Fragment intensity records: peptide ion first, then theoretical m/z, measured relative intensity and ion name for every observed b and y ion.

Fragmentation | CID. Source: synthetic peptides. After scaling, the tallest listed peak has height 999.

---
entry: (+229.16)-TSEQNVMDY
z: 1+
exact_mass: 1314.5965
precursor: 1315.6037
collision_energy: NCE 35
mz: [1134.530, 1019.503, 888.462, 789.394, 675.351, 547.292, 418.250]
rel: [999, 240, 370, 290, 80, 70, 10]
label: ["b(8)+", "b(7)+", "b(6)+", "b(5)+", "b(4)+", "b(3)+", "b(2)+"]

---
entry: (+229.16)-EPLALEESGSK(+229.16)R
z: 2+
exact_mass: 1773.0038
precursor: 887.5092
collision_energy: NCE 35
mz: [1599.899, 1415.806, 1318.753, 1242.641, 1205.669, 1155.609, 1134.632, 1098.588, 1021.548, 1011.556, 892.505, 800.453, 763.462, 753.471, 708.406, 676.430, 659.880, 640.387, 619.409, 603.338, 569.350, 567.819, 532.377, 456.266, 359.213]
rel: [80, 699, 20, 20, 120, 20, 170, 30, 120, 170, 50, 160, 280, 150, 999, 50, 30, 180, 30, 30, 110, 20, 10, 40, 310]
label: ["b(11)+", "y(11)+", "y(10)+", "b(10)+", "y(9)+", "b(9)+", "y(8)+", "b(8)+", "y(7)+", "b(7)+", "y(6)+", "b(11)++", "y(5)+", "b(5)+", "y(11)++", "y(4)+", "y(10)++", "b(4)+", "y(3)+", "y(9)++", "b(3)+", "y(8)++", "y(2)+", "b(2)+", "b(1)+"]

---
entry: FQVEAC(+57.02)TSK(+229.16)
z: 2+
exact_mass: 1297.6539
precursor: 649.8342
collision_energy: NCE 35
mz: [1151.593, 1023.534, 924.466, 923.393, 836.361, 795.423, 735.313, 724.386, 576.300, 575.282, 564.355, 512.271, 504.245, 463.308, 462.737, 398.215, 376.276, 375.203, 362.697, 276.134]
rel: [20, 709, 829, 200, 250, 889, 270, 999, 400, 380, 679, 330, 480, 669, 80, 60, 819, 280, 10, 470]
label: ["y(8)+", "y(7)+", "y(6)+", "b(8)+", "b(7)+", "y(5)+", "b(6)+", "y(4)+", "y(8)++", "b(5)+", "y(3)+", "y(7)++", "b(4)+", "y(2)+", "y(6)++", "y(5)++", "y(1)+", "b(3)+", "y(4)++", "b(2)+"]

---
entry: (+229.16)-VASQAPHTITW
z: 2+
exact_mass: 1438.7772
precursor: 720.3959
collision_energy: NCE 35
mz: [1134.647, 1111.553, 1040.516, 1021.563, 953.484, 920.515, 825.425, 783.456, 754.388, 686.403, 657.336, 618.351, 615.366, 567.827, 556.280, 520.277, 511.285, 487.308, 460.761, 400.276, 329.239, 306.145]
rel: [23, 23, 12, 35, 23, 105, 23, 35, 163, 407, 35, 999, 70, 651, 12, 23, 709, 35, 232, 23, 23, 46]
label: ["b(9)+", "y(10)+", "y(9)+", "b(8)+", "y(8)+", "b(7)+", "y(7)+", "b(6)+", "y(6)+", "b(5)+", "y(5)+", "b(10)++", "b(4)+", "b(9)++", "y(10)++", "y(4)+", "b(8)++", "b(3)+", "b(7)++", "b(2)+", "b(1)+", "y(2)+"]

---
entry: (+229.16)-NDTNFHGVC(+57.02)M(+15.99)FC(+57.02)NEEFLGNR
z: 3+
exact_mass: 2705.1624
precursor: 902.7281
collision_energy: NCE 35
mz: [1748.719, 1592.629, 1432.598, 1285.563, 1266.533, 1181.986, 1181.000, 1138.495, 1124.472, 1114.548, 1073.948, 1050.924, 1016.927, 1015.479, 986.403, 978.464, 958.458, 921.882, 874.863, 864.421, 846.352, 821.399, 796.818, 784.845, 735.378, 716.803, 711.311, 674.331, 643.285, 637.793, 606.336, 560.288, 557.778, 508.243, 489.736, 459.240, 346.183, 344.213]
rel: [154, 307, 154, 384, 307, 307, 230, 461, 384, 230, 77, 384, 154, 154, 230, 307, 845, 230, 538, 384, 230, 999, 384, 307, 384, 154, 77, 461, 154, 461, 461, 77, 692, 768, 230, 692, 230, 77]
label: ["y(14)+", "y(12)+", "y(11)+", "y(10)+", "b(19)++", "y(19)++", "b(17)++", "y(9)+", "y(18)++", "b(8)+", "y(17)++", "b(15)++", "y(16)++", "b(7)+", "b(14)++", "y(8)+", "b(6)+", "b(13)++", "y(14)++", "y(7)+", "y(13)++", "b(5)+", "y(12)++", "b(11)++", "y(6)+", "y(11)++", "b(10)++", "b(4)+", "y(10)++", "b(9)++", "y(5)+", "b(3)+", "b(8)++", "b(7)++", "y(8)++", "b(2)+", "y(3)+", "b(1)+"]

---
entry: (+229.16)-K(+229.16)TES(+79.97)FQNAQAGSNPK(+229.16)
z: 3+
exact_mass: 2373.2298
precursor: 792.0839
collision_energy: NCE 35
mz: [1444.724, 1390.728, 1373.687, 1259.644, 1243.659, 1115.601, 1001.558, 999.988, 984.517, 951.462, 930.521, 894.440, 850.924, 843.888, 822.413, 817.518, 802.462, 779.367, 731.425, 722.866, 695.867, 688.476, 687.347, 674.403, 630.326, 622.333, 587.371, 566.296, 558.304, 501.283, 492.762, 473.328, 465.764, 409.263, 401.735, 376.276, 366.216, 344.742, 294.189]
rel: [90, 90, 30, 90, 50, 140, 210, 80, 70, 539, 260, 140, 90, 60, 280, 90, 689, 130, 959, 380, 70, 200, 330, 450, 430, 30, 410, 40, 90, 150, 60, 999, 50, 120, 30, 340, 60, 30, 30]
label: ["b(8)+", "y(11)+", "b(7)+", "b(6)+", "y(10)+", "y(9)+", "y(8)+", "b(14)++", "b(4)+", "b(13)++", "y(7)+", "b(12)++", "b(11)++", "y(13)++", "b(10)++", "b(3)+", "y(6)+", "y(12)++", "y(5)+", "b(8)++", "y(11)++", "b(2)+", "b(7)++", "y(4)+", "b(6)++", "y(10)++", "y(3)+", "b(5)++", "y(9)++", "y(8)++", "b(4)++", "y(2)+", "y(7)++", "b(3)++", "y(6)++", "y(1)+", "y(5)++", "b(2)++", "y(3)++"]

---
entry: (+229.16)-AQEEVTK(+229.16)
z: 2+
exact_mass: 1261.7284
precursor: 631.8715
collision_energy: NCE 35
mz: [962.536, 887.467, 834.477, 786.419, 705.434, 687.351, 576.392, 558.308, 477.323, 429.266, 417.742, 376.276, 301.207]
rel: [390, 378, 439, 414, 560, 999, 658, 670, 512, 500, 171, 767, 548]
label: ["y(6)+", "b(6)+", "y(5)+", "b(5)+", "y(4)+", "b(4)+", "y(3)+", "b(3)+", "y(2)+", "b(2)+", "y(5)++", "y(1)+", "b(1)+"]